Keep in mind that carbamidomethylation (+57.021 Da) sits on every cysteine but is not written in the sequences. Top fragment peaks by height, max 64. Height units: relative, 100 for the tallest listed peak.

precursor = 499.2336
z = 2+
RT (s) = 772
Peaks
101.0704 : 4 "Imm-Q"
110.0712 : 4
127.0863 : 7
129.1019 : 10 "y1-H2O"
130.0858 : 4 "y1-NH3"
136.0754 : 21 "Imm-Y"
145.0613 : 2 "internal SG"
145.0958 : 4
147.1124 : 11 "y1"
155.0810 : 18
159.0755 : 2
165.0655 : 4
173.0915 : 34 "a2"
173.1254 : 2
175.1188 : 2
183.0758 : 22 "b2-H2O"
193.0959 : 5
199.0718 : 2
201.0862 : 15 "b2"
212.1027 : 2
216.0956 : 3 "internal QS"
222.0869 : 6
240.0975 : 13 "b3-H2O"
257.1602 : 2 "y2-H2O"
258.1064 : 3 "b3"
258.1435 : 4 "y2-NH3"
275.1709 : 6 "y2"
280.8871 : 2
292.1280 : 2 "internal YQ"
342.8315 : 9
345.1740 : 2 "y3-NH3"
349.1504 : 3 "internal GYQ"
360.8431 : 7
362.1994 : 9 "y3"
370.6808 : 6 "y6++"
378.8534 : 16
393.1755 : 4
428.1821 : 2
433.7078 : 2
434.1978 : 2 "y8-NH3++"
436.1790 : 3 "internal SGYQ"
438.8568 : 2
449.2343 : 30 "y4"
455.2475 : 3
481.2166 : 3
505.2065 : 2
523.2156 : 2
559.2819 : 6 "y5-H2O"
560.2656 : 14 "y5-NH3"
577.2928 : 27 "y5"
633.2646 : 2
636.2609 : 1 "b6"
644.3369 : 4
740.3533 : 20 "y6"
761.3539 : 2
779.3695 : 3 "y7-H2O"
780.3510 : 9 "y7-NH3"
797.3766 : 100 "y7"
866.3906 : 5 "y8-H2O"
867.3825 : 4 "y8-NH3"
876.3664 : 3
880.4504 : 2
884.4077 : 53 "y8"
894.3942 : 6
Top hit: [Acetyl]-ASGYQSSQK, probability 99%
Share of listed intensity explained: 78% | Protein's organism: Homo sapiens

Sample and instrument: Derived from Homo sapiens. Enzymatic digestion was performed using trypsin. The fragments were produced by HCD.